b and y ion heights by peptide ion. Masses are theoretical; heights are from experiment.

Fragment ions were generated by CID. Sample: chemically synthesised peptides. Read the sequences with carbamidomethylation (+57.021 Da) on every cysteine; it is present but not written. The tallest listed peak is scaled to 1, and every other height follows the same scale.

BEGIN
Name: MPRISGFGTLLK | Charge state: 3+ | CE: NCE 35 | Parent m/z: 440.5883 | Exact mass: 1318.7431
          peak    mass/charge       Relative            Ion
===========================================================
             1        147.113           0.01           y(1)
             2        187.144           0.01        y(3) 2+
             3        193.104           0.01        b(3) 2+
             4        229.101           0.01           b(2)
             5        237.668           0.01        y(4) 2+
             6        249.646           0.01        b(4) 2+
             7        260.197           0.01           y(2)
             8        266.179           0.01        y(5) 2+
             9        293.163           0.02        b(5) 2+
            10        321.673           0.01        b(6) 2+
            11        339.713           0.02        y(6) 2+
            12        368.224           0.01        y(7) 2+
            13        373.281           0.02           y(3)
            14        385.202           0.01           b(3)
            15        395.207           0.03        b(7) 2+
            16        468.282           0.01        y(9) 2+
            17        474.242           0.02        b(9) 2+
            18        474.329           0.02           y(4)
            19        498.286           0.01           b(4)
            20        530.784           0.01       b(10) 2+
            21        531.350           0.10           y(5)
            22        546.332           0.05       y(10) 2+
            23        587.326           0.02       b(11) 2+
            24        594.859           1.00       y(11) 2+
            25        642.339           0.02           b(6)
            26        678.419           0.01           y(6)
            27        735.440           0.02           y(7)
            28        789.408           0.01           b(7)
            29        822.472           0.01           y(8)
            30        846.429           0.01           b(8)
            31        935.556           0.01           y(9)
            32        947.477           0.01           b(9)
            33       1060.561           0.01          b(10)
END

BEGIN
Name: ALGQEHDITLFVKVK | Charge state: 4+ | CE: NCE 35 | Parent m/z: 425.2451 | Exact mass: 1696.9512
          peak    mass/charge       Relative            Ion
===========================================================
             1        147.113           0.01           y(1)
             2        185.128           0.04           b(2)
             3        237.176           0.01        y(4) 2+
             4        242.150           0.01           b(3)
             5        245.171           0.01        y(6) 3+
             6        246.181           0.01           y(2)
             7        310.710           0.01        y(5) 2+
             8        318.659           0.01        b(6) 2+
             9        367.252           0.01        y(6) 2+
            10        370.208           0.01           b(4)
            11        374.276           0.01           y(3)
            12        376.172           0.01        b(7) 2+
            13        400.576           0.01       y(10) 3+
            14        417.776           0.01        y(7) 2+
            15        432.714           0.01        b(8) 2+
            16        443.591           0.01       y(11) 3+
            17        473.345           0.01           y(4)
            18        474.318           0.01        y(8) 2+
            19        483.238           0.01        b(9) 2+
            20        484.933           0.01       b(13) 3+
            21        486.277           0.01       y(12) 3+
            22        499.251           0.02           b(5)
            23        505.284           1.00       y(13) 3+
            24        539.780           0.01       b(10) 2+
            25        542.979           0.07       y(14) 3+
            26        600.361           0.01       y(10) 2+
            27        613.314           0.01       b(11) 2+
            28        620.413           0.01           y(5)
            29        636.310           0.01           b(6)
            30        664.882           0.01       y(11) 2+
            31        728.912           0.01       y(12) 2+
            32        733.497           0.01           y(6)
            33        751.337           0.01           b(7)
            34        757.422           0.01       y(13) 2+
            35        776.430           0.01       b(14) 2+
            36        834.545           0.01           y(7)
            37        947.629           0.01           y(8)
            38        965.469           0.01           b(9)
END

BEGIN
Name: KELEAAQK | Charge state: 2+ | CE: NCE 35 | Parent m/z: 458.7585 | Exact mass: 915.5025
          peak    mass/charge       Relative            Ion
===========================================================
             1        147.113           0.13           y(1)
             2        209.126           0.03        y(4) 2+
             3        250.639           0.01        b(4) 2+
             4        258.145           0.19           b(2)
             5        275.171           0.16           y(2)
             6        286.158           0.08        b(5) 2+
             7        330.190           0.04        y(6) 2+
             8        346.208           0.10           y(3)
             9        371.229           0.03           b(3)
            10        417.246           0.53           y(4)
            11        500.271           0.09           b(4)
            12        546.288           0.16           y(5)
            13        571.309           0.10           b(5)
            14        642.346           0.20           b(6)
            15        659.372           0.54           y(6)
            16        770.404           0.26           b(7)
            17        788.415           1.00           y(7)
END

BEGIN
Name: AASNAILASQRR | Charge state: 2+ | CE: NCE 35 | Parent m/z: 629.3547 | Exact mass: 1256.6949
          peak    mass/charge       Relative            Ion
===========================================================
             1        175.119           0.01           y(1)
             2        230.114           0.08           b(3)
             3        331.220           0.07           y(2)
             4        344.156           0.23           b(4)
             5        365.720           0.11        y(6) 2+
             6        415.194           0.75           b(5)
             7        422.262           0.36        y(7) 2+
             8        457.780           0.48        y(8) 2+
             9        459.279           0.17           y(3)
            10        514.802           0.39        y(9) 2+
            11        528.278           0.39           b(6)
            12        546.311           0.26           y(4)
            13        558.318           0.68       y(10) 2+
            14        593.836           0.30       y(11) 2+
            15        617.348           0.36           y(5)
            16        641.362           0.14           b(7)
            17        712.399           0.21           b(8)
            18        730.432           0.54           y(6)
            19        799.431           0.04           b(9)
            20        843.516           0.28           y(7)
            21        914.553           0.08           y(8)
            22        927.489           0.04          b(10)
            23       1028.596           0.01           y(9)
            24       1083.591           1.00          b(11)
            25       1115.628           0.02          y(10)
END

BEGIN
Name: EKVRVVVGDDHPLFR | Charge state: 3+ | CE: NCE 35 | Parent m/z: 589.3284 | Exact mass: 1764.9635
          peak    mass/charge       Relative            Ion
===========================================================
             1        175.119           0.04           y(1)
             2        218.139           0.01        y(3) 2+
             3        257.161           0.01        b(4) 2+
             4        258.145           0.01           b(2)
             5        266.666           0.06        y(4) 2+
             6        322.187           0.03           y(2)
             7        335.195           0.13        y(5) 2+
             8        356.229           0.01        b(6) 2+
             9        357.213           0.02           b(3)
            10        392.709           0.25        y(6) 2+
            11        434.274           0.01        b(8) 2+
            12        435.271           0.05           y(3)
            13        450.222           0.03        y(7) 2+
            14        478.733           0.06        y(8) 2+
            15        513.314           0.02           b(4)
            16        528.267           0.08        y(9) 2+
            17        532.324           1.00           y(4)
            18        549.301           0.04       b(10) 2+
            19        577.801           0.37       y(10) 2+
            20        612.383           0.01           b(5)
            21        617.831           0.13       b(11) 2+
            22        627.336           0.02       y(11) 2+
            23        666.357           0.02       b(12) 2+
            24        669.383           0.10           y(5)
            25        705.386           0.02       y(12) 2+
            26        711.451           0.04           b(6)
            27        722.899           0.02       b(13) 2+
            28        754.920           0.08       y(13) 2+
            29        784.410           0.03           y(6)
            30        796.433           0.07       b(14) 2+
            31        810.520           0.04           b(7)
            32        818.968           0.01       y(14) 2+
            33        867.541           0.11           b(8)
            34        899.437           0.02           y(7)
            35        956.458           0.06           y(8)
            36        982.568           0.17           b(9)
            37       1055.527           0.02           y(9)
            38       1097.595           0.11          b(10)
            39       1154.595           0.01          y(10)
            40       1234.654           0.01          b(11)
END

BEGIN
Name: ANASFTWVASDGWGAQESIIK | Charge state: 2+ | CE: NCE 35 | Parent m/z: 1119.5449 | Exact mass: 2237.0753
          peak    mass/charge       Relative            Ion
===========================================================
             1        344.156           0.01           b(4)
             2        373.281           0.03           y(3)
             3        460.313           0.10           y(4)
             4        491.225           0.01           b(5)
             5        544.790           0.01       y(10) 2+
             6        589.356           0.08           y(5)
             7        592.273           0.05           b(6)
             8        602.304           0.01       y(11) 2+
             9        645.820           0.01       y(12) 2+
            10        681.338           0.02       y(13) 2+
            11        717.414           0.13           y(6)
            12        778.352           0.08           b(7)
            13        788.451           0.17           y(7)
            14        845.473           0.74           y(8)
            15        877.420           0.18           b(8)
            16        948.457           0.15           b(9)
            17        991.486           0.04       y(18) 2+
            18       1027.005           0.02       y(19) 2+
            19       1031.552           0.23           y(9)
            20       1035.489           0.09          b(10)
            21       1088.573           0.55          y(10)
            22       1150.516           0.11          b(11)
            23       1203.600           0.29          y(11)
            24       1207.538           0.05          b(12)
            25       1290.632           0.64          y(12)
            26       1361.670           1.00          y(13)
            27       1393.617           0.30          b(13)
            28       1450.639           0.03          b(14)
            29       1460.738           0.44          y(14)
            30       1521.676           0.09          b(15)
            31       1646.817           0.21          y(15)
            32       1649.734           0.06          b(16)
            33       1747.865           0.12          y(16)
            34       1778.777           0.10          b(17)
            35       1865.809           0.02          b(18)
            36       1978.893           0.06          b(19)
            37       1981.965           0.01          y(18)
END

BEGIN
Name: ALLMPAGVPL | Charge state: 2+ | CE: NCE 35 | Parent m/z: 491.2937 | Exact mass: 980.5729
          peak    mass/charge       Relative            Ion
===========================================================
             1        185.128           0.06           b(2)
             2        229.155           0.62           y(2)
             3        298.213           0.16           b(3)
             4        328.223           0.07           y(3)
             5        385.245           0.14           y(4)
             6        429.253           0.66           b(4)
             7        456.282           0.08           y(5)
             8        526.306           0.03           b(5)
             9        553.334           1.00           y(6)
            10        597.343           0.03           b(6)
            11        654.364           0.08           b(7)
            12        684.375           0.08           y(7)
            13        753.433           0.94           b(8)
            14        797.459           0.02           y(8)
            15        850.486           0.17           b(9)
            16        910.543           0.01           y(9)
END

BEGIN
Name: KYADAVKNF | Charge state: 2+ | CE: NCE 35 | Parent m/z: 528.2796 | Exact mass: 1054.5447
          peak    mass/charge       Relative            Ion
===========================================================
             1        166.086           0.07           y(1)
             2        254.150           0.01        y(4) 2+
             3        275.137           0.08        b(5) 2+
             4        280.129           0.32           y(2)
             5        292.166           0.10           b(2)
             6        347.182           0.01        y(6) 2+
             7        363.203           0.07           b(3)
             8        388.719           0.04        b(7) 2+
             9        408.224           0.33           y(3)
            10        445.740           0.39        b(8) 2+
            11        464.232           0.04        y(8) 2+
            12        478.230           0.45           b(4)
            13        507.293           0.15           y(4)
            14        549.267           0.10           b(5)
            15        578.330           0.39           y(5)
            16        648.335           0.69           b(6)
            17        693.357           0.19           y(6)
            18        764.394           0.47           y(7)
            19        776.430           1.00           b(7)
            20        890.473           0.02           b(8)
            21        927.457           0.78           y(8)
END

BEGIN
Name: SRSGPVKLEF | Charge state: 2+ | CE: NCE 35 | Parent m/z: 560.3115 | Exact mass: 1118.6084
          peak    mass/charge       Relative            Ion
===========================================================
             1        166.086           0.02           y(1)
             2        243.127           0.19        b(5) 2+
             3        244.140           0.05           b(2)
             4        292.661           0.01        b(6) 2+
             5        295.129           0.04           y(2)
             6        318.192           0.01        y(5) 2+
             7        331.172           0.02           b(3)
             8        356.709           0.05        b(7) 2+
             9        366.718           0.01        y(6) 2+
            10        388.194           0.04           b(4)
            11        395.229           0.01        y(7) 2+
            12        408.213           0.06           y(3)
            13        413.251           0.63        b(8) 2+
            14        477.772           1.00        b(9) 2+
            15        485.247           0.03           b(5)
            16        516.795           0.01        y(9) 2+
            17        536.308           0.15           y(4)
            18        584.315           0.63           b(6)
            19        635.376           0.01           y(5)
            20        712.410           0.69           b(7)
            21        732.429           0.01           y(6)
            22        789.451           0.01           y(7)
            23        825.494           0.38           b(8)
            24        876.483           0.04           y(8)
            25        954.537           0.02           b(9)
END

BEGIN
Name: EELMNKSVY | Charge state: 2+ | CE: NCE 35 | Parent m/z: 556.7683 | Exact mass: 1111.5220
          peak    mass/charge       Relative            Ion
===========================================================
             1        182.081           0.89           y(1)
             2        259.092           0.13           b(2)
             3        281.150           0.24           y(2)
             4        368.182           0.05           y(3)
             5        371.184           0.04        y(6) 2+
             6        372.177           0.09           b(3)
             7        373.181           0.06        b(6) 2+
             8        416.697           0.07        b(7) 2+
             9        427.726           0.26        y(7) 2+
            10        466.231           0.90        b(8) 2+
            11        492.247           0.13        y(8) 2+
            12        496.277           0.33           y(4)
            13        503.217           0.12           b(4)
            14        610.320           0.59           y(5)
            15        617.260           0.07           b(5)
            16        741.360           0.30           y(6)
            17        745.355           0.04           b(6)
            18        832.387           0.17           b(7)
            19        854.444           0.24           y(7)
            20        931.455           1.00           b(8)
            21        983.487           0.02           y(8)
END

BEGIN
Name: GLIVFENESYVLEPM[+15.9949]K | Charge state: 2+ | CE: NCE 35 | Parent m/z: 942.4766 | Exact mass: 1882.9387
          peak    mass/charge       Relative            Ion
===========================================================
             1        284.197           0.04           b(3)
             2        294.148           0.03           y(2)
             3        383.265           0.05           b(4)
             4        391.201           1.00           y(3)
             5        520.244           0.63           y(4)
             6        530.334           0.05           b(5)
             7        556.271           0.01        y(9) 2+
             8        613.292           0.01       y(10) 2+
             9        633.328           0.41           y(5)
            10        659.376           0.08           b(6)
            11        677.813           0.01       y(11) 2+
            12        732.396           0.32           y(6)
            13        751.348           0.04       y(12) 2+
            14        773.419           0.04           b(7)
            15        800.882           0.14       y(13) 2+
            16        857.424           0.08       y(14) 2+
            17        895.459           0.21           y(7)
            18        902.462           0.17           b(8)
            19        982.491           0.32           y(8)
            20        989.494           0.08           b(9)
            21       1111.534           0.12           y(9)
            22       1152.557           0.12          b(10)
            23       1225.577           0.28          y(10)
            24       1251.626           0.34          b(11)
            25       1354.620           0.20          y(11)
            26       1364.710           0.57          b(12)
            27       1493.752           0.83          b(13)
            28       1501.688           0.24          y(12)
            29       1590.805           0.01          b(14)
            30       1600.756           0.06          y(13)
            31       1713.840           0.01          y(14)
            32       1737.840           0.03          b(15)
END

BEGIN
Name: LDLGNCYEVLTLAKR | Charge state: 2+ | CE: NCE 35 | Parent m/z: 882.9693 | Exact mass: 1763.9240
          peak    mass/charge       Relative            Ion
===========================================================
             1        303.214           0.02           y(2)
             2        342.202           0.01           b(3)
             3        374.251           0.06           y(3)
             4        399.224           0.01           b(4)
             5        465.293           0.01        y(8) 2+
             6        487.335           0.06           y(4)
             7        513.267           0.02           b(5)
             8        546.824           0.01        y(9) 2+
             9        588.383           0.17           y(5)
            10        626.840           0.02       y(10) 2+
            11        673.297           0.03           b(6)
            12        683.861           0.08       y(11) 2+
            13        701.467           0.22           y(6)
            14        712.372           0.18       y(12) 2+
            15        768.914           1.00       y(13) 2+
            16        795.913           0.01       b(14) 2+
            17        800.535           0.16           y(7)
            18        826.427           0.09       y(14) 2+
            19        836.361           0.04           b(7)
            20        929.578           0.15           y(8)
            21        965.403           0.02           b(8)
            22       1064.472           0.04           b(9)
            23       1092.641           0.18           y(9)
            24       1177.556           0.03          b(10)
            25       1252.672           0.14          y(10)
            26       1278.604           0.02          b(11)
            27       1366.715           0.03          y(11)
            28       1391.688           0.02          b(12)
            29       1423.736           0.05          y(12)
            30       1462.725           0.02          b(13)
            31       1536.820           0.01          y(13)
            32       1590.820           0.01          b(14)
            33       1651.847           0.01          y(14)
END

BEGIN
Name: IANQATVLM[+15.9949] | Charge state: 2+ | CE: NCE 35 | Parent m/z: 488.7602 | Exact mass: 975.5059
          peak    mass/charge       Relative            Ion
===========================================================
             1        166.053           0.29           y(1)
             2        185.128           0.01           b(2)
             3        279.137           1.00           y(2)
             4        299.171           0.01           b(3)
             5        378.206           0.28           y(3)
             6        427.230           0.05           b(4)
             7        479.253           0.51           y(4)
             8        498.267           0.11           b(5)
             9        550.291           0.05           y(5)
            10        599.315           0.23           b(6)
            11        678.349           0.01           y(6)
            12        698.383           0.13           b(7)
            13        792.392           0.01           y(7)
            14        811.467           0.27           b(8)
            15        863.429           0.01           y(8)
END